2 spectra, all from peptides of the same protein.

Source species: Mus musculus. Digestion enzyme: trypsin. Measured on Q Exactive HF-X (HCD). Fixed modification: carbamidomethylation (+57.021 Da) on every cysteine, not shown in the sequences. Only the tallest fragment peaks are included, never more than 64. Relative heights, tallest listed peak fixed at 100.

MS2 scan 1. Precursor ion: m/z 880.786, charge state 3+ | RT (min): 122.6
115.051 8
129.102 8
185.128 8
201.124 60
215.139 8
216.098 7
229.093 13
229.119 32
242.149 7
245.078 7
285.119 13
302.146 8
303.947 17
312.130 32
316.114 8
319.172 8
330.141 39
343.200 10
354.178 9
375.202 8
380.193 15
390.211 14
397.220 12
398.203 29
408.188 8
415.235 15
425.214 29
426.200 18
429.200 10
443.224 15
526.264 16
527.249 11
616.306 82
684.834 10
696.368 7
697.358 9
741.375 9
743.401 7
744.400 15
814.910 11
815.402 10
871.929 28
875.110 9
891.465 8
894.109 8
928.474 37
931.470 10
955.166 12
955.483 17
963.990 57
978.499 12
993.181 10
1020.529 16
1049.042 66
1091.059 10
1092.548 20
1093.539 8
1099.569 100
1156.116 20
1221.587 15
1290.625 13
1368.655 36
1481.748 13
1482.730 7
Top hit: GGNTLTGLALNFIFENSFKPEAGSR (confidence 99%)
Fragment annotation: 115.051 is b2 | 185.128 is internal LA | 215.139 is internal TL | 216.098 is internal NT | 229.093 is b3 | 242.149 is internal GLA | 302.146 is y3-NH3 | 312.130 is b4-H2O | 319.172 is y3 | 330.141 is b4 | 343.200 is internal TGLA | 375.202 is internal LNF | 390.211 is y4 | 425.214 is b5-H2O | 426.200 is b5-NH3 | 443.224 is b5 | 526.264 is b6-H2O | 527.249 is b6-NH3 | 616.306 is y6 | 684.834 is y12^2+ | 696.368 is b8-H2O | 697.358 is b8-NH3 | 741.375 is y13^2+ | 744.400 is y7 | 814.910 is y14^2+ | 871.929 is y15^2+ | 875.110 is p-NH3^3+ | 891.465 is y8 | 928.474 is y16^2+ | 955.483 is y17-NH3^2+ | 963.990 is y17^2+ | 978.499 is y9 | 1020.529 is y18^2+ | 1049.042 is y19^2+ | 1091.059 is y20-NH3^2+ | 1092.548 is y10 | 1099.569 is y20^2+ | 1156.116 is y21^2+ | 1221.587 is y11 | 1368.655 is y12 | 1481.748 is y13

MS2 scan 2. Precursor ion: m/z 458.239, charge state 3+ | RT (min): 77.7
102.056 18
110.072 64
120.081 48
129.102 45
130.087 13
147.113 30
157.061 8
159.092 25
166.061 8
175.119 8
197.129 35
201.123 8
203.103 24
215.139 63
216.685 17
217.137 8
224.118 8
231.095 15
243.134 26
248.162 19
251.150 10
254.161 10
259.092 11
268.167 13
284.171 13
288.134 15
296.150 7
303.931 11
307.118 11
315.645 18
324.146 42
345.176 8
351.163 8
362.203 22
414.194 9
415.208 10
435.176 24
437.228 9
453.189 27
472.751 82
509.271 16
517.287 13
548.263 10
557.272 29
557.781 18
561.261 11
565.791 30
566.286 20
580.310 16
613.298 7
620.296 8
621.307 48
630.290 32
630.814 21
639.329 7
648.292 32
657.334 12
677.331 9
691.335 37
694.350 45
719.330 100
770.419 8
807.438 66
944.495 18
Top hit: IEWHLNAFNTK (confidence 99%)
Fragment annotation: 102.056 is immonium E | 110.072 is immonium H | 120.081 is immonium F | 129.102 is y1-H2O | 130.087 is y1-NH3 | 147.113 is y1 | 159.092 is immonium W | 215.139 is a2 | 243.134 is b2 | 248.162 is y2 | 251.150 is internal HL | 296.150 is internal WH-CO | 324.146 is internal WH | 345.176 is y3-NH3 | 362.203 is y3 | 435.176 is internal EWH-H2O | 437.228 is internal WHL | 453.189 is internal EWH | 472.751 is y8^2+ | 509.271 is y4 | 548.263 is b4-H2O | 557.272 is y9-NH3^2+ | 565.791 is y9^2+ | 580.310 is y5 | 621.307 is y10-H2O^2+ | 677.331 is y6-NH3 | 694.350 is y6 | 807.438 is y7 | 944.495 is y8

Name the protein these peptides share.
Collagen alpha-1(XIV) chain (Col14a1, Q80X19).